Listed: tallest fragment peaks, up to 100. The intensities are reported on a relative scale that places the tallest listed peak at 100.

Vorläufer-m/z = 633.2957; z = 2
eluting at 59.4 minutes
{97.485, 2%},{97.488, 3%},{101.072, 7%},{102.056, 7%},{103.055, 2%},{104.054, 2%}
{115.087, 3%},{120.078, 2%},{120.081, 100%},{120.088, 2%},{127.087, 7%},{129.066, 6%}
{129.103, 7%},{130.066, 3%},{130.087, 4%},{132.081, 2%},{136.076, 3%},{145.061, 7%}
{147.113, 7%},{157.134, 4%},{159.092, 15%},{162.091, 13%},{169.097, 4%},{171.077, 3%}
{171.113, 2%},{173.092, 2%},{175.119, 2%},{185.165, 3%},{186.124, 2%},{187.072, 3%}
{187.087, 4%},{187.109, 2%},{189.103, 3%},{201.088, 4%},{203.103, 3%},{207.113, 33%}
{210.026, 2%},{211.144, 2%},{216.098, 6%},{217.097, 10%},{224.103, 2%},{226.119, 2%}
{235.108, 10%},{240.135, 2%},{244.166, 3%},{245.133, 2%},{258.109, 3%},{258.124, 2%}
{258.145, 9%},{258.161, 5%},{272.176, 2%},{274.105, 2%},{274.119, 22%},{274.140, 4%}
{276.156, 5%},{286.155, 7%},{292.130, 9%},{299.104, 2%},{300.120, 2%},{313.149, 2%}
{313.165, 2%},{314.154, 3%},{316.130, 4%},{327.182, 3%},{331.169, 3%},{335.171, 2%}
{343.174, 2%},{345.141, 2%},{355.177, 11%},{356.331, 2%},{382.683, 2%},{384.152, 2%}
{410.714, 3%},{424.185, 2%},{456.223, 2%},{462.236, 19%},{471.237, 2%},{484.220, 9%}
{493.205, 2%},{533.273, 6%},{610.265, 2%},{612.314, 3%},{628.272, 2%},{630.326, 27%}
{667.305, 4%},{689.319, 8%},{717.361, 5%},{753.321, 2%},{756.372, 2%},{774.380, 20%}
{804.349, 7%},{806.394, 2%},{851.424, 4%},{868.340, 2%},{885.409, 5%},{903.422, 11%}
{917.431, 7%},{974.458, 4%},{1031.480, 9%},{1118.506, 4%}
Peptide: FSGAEGSPAWEK, 99%
PTMs: none | Molecular formula: C57H80N14O19 | Precursor error: +3.5 ppm | Share of listed intensity explained: 72% | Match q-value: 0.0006 | Peptide ends: one end was not made by the enzyme | Order taken from the database: none
Interpreted peaks: 101.072 [internal GA-CO], 102.056 [immonium E], 120.081 [immonium F], 129.066 [internal GA], 129.103 [y1-H2O], 130.087 [y1-NH3], 145.061 [internal SG], 147.113 [y1], 159.092 [immonium W], 169.097 [internal PA], 173.092 [internal AE-CO], 187.072 [internal EG], 201.088 [internal AE], 207.113 [a2], 216.098 [internal SGA], 217.097 [b2-H2O], 235.108 [b2], 258.109 [internal GAE], 258.124 [internal AW], 258.145 [y2-H2O], 274.105 [internal EGS], 274.119 [b3-H2O], 276.156 [y2], 292.130 [b3], 313.149 [internal GSPA], 316.130 [internal WE], 345.141 [internal SGAE], 355.177 [internal PAW], 462.236 [y3], 484.220 [internal PAWE], 533.273 [y4], 612.314 [y5-H2O], 630.326 [y5], 717.361 [y6], 756.372 [y7-H2O], 774.380 [y7], 804.349 [b9], 885.409 [y8-H2O], 903.422 [y8], 974.458 [y9], 1031.480 [y10], 1118.506 [y11]

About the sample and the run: Sample details: organism: Montipora capitata; material: coral tissue and skeletal matrix. The proteins were cleaved with trypsin. Acquisition: HCD on Q Exactive.